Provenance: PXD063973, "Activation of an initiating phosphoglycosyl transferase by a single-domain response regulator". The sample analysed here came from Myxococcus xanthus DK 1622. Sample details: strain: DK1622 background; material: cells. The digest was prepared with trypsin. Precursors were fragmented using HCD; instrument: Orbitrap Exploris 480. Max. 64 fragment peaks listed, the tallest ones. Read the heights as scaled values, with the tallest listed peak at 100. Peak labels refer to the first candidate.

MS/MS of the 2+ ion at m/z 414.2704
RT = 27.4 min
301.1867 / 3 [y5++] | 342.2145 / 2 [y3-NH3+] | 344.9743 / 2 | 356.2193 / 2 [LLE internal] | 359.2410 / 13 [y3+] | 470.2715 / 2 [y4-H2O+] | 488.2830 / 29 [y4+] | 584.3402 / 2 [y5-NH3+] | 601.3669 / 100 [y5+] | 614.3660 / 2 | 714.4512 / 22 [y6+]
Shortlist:
  LLLELAR (75%)
  LILEIAR (15%)
  LILELAR (5%)